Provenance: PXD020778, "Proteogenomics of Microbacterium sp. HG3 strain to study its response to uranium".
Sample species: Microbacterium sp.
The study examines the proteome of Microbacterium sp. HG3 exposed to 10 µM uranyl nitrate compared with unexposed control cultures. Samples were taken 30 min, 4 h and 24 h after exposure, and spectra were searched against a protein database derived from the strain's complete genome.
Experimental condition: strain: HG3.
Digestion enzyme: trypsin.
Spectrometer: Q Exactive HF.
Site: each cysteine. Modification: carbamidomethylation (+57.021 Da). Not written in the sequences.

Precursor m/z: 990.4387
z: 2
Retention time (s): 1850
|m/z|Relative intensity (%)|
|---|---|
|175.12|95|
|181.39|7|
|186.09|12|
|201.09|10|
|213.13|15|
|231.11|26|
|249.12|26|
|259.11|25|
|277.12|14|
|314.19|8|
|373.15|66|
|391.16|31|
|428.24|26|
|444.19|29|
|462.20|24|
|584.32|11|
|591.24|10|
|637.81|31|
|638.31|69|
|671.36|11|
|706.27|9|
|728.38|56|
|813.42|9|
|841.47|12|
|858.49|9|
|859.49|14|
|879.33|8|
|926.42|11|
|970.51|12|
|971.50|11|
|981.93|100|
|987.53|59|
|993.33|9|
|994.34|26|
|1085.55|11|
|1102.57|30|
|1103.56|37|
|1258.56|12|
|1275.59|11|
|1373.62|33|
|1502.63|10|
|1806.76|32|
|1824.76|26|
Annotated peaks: 175.12 (y1); 858.49 (y8); 987.53 (y9); 1102.57 (y10); 637.81 (y12^2); 277.12 (b2); 391.16 (b3); 462.20 (b4); 591.24 (b5); 706.27 (b6); 993.33 (b9); 314.19 (y2-17); 428.24 (y3-17); 584.32 (y5-17); 671.36 (y6-17); 728.38 (y7-17); 841.47 (y8-17); 970.51 (y9-17); 1085.55 (y10-17); 259.11 (b2-18); 373.15 (b3-18); 444.19 (b4-18); 249.12 (a2); 981.93 (parent-17^2); 186.09 (NA internal); 201.09 (AE internal)
Peptide call: EFNAEDGDDELGSGVNRR, 0.99
Calculated mass: 1978.8617 Da
Bond coverage: 9 of 17
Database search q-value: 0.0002
Stretches of unproven order: E1-F2, G7-D8, L11-R17